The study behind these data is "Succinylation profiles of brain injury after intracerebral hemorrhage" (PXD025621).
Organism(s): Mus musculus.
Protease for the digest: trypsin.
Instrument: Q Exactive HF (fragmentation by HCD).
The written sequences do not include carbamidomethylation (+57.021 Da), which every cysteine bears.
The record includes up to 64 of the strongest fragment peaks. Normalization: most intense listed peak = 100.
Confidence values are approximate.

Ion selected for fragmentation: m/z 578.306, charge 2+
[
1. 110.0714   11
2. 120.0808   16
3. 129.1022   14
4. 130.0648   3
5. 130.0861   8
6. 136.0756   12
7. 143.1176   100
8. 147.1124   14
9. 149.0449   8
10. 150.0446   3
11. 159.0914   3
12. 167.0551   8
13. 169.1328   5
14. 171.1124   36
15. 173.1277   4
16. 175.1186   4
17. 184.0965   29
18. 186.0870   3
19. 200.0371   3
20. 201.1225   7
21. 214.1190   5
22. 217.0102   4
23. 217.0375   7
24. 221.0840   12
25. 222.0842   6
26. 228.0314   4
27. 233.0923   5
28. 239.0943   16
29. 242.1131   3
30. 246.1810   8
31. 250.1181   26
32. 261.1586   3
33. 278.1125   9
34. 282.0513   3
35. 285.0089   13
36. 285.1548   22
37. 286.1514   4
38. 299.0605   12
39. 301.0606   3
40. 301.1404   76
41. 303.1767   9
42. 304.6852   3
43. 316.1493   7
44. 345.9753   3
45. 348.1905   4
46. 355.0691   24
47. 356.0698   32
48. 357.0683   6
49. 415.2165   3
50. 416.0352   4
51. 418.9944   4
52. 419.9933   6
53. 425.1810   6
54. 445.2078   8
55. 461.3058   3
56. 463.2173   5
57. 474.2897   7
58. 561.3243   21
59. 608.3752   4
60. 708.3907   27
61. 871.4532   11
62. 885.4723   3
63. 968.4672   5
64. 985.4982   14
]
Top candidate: AVNYFSK[Succinyl]VK
P(correct): 99%
PTMs: succinylation on K7
Theoretical neutral mass: 1154.5972 Da
Intensity explained: 51%
Bonds covered: 7 of 8
Observed mass: 1154.597 Da
Residues whose order the peaks leave open: A1-V2
Peaks accounted for:
| m/z | ion |
|---|---|
| 120.08 | imm F |
| 129.10 | y1-H2O |
| 130.09 | y1-NH3 |
| 136.08 | imm Y |
| 143.12 | a2 |
| 147.11 | y1 |
| 171.11 | b2 |
| 214.12 | internal-VN |
| 246.18 | y2 |
| 250.12 | internal-NY-CO |
| 278.11 | internal-NY |
| 285.15 | b3 |
| 316.15 | internal-SK[Succinyl] |
| 415.22 | internal-SK[Succinyl]V |
| 425.18 | internal-NYF |
| 445.21 | internal-FSK[Succinyl]-H2O |
| 463.22 | internal-FSK[Succinyl] |
| 474.29 | y3 |
| 561.32 | y4 |
| 708.39 | y5 |
| 871.45 | y6 |
| 968.47 | y7-NH3 |
| 985.50 | y7 |